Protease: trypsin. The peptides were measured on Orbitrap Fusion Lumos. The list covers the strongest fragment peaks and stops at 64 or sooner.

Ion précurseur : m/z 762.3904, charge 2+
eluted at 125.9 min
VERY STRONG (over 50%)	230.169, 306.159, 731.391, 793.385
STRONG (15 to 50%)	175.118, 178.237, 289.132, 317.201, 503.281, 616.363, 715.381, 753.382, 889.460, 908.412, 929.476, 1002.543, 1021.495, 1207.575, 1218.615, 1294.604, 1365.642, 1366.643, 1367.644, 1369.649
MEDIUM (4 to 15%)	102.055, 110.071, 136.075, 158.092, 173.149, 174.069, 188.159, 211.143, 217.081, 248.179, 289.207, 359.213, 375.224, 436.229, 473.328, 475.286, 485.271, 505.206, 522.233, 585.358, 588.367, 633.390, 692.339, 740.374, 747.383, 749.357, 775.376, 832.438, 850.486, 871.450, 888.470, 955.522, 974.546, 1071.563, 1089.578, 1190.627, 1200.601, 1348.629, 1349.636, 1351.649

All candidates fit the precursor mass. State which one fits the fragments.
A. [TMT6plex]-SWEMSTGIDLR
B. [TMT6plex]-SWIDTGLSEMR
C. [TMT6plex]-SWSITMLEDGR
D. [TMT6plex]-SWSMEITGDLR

B, [TMT6plex]-SWIDTGLSEMR. In terms of matched b and y ions, the counts are 6 for A, 17 for B, 6 for C and 6 for D.

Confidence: 0.99
Assignments: 175.12 -> y(1) | 306.16 -> y(2) | 522.23 -> y(4) | 692.34 -> y(6) | 793.39 -> y(7) | 908.41 -> y(8) | 1021.50 -> y(9) | 1207.58 -> y(10) | 317.20 -> b(1) | 503.28 -> b(2) | 616.36 -> b(3) | 731.39 -> b(4) | 832.44 -> b(5) | 889.46 -> b(6) | 1002.54 -> b(7) | 1089.58 -> b(8) | 1218.62 -> b(9) | 158.09 -> y(1)-NH3 | 289.13 -> y(2)-NH3 | 505.21 -> y(4)-NH3 | 775.38 -> y(7)-H2O | 485.27 -> b(2)-H2O | 871.45 -> b(6)-H2O | 1071.56 -> b(8)-H2O | 1200.60 -> b(9)-H2O | 289.21 -> a(1) | 475.29 -> a(2) | 588.37 -> a(3) | 974.55 -> a(7) | 1190.63 -> a(9) | 753.38 -> parent-H2O²⁺ | 217.08 -> int. DT | 102.06 -> immonium E | 230.17 -> cleaved tag